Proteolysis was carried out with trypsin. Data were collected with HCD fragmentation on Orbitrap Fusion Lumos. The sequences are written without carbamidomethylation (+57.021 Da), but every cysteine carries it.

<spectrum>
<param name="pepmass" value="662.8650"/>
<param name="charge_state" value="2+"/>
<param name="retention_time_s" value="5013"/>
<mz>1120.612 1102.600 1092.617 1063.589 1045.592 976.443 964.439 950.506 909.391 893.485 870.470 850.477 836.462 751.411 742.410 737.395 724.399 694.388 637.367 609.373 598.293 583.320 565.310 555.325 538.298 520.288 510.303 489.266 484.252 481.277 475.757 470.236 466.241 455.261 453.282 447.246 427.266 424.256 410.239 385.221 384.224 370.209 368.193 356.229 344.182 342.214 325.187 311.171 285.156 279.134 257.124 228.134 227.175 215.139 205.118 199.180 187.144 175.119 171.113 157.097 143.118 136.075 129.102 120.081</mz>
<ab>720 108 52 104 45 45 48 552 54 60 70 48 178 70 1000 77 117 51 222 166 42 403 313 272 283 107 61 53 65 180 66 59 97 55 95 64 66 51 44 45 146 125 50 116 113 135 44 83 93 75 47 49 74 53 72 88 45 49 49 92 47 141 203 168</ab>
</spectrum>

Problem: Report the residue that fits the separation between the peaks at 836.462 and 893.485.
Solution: Difference 57.023, in line with glycine (G) (residue mass 57.021).

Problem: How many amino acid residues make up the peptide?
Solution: Number of residues: 17.

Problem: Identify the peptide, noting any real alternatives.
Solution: AGAGLGGVPGVGGLGVS (0.99)

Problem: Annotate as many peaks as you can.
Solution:
129.102	int(GV-CO)
143.118	int(GL-CO)
157.097	int(GV)
171.113	int(GL)
205.118	y2
228.134	int(GLG)
257.124	b4
285.156	int(GLGG)
311.171	int(GGVP)
342.214	a5
368.193	int(PGVGG)
370.209	b5
466.241	b7-H2O
481.277	int(PGVGGL)
484.252	b7
489.266	y6
555.325	a8
565.310	b8-H2O
583.320	b8
724.399	y9-H2O
737.395	b10
742.410	y9
836.462	b11
893.485	b12
950.506	b13
1063.589	b14
1092.617	a15
1102.600	b15-H2O
1120.612	b15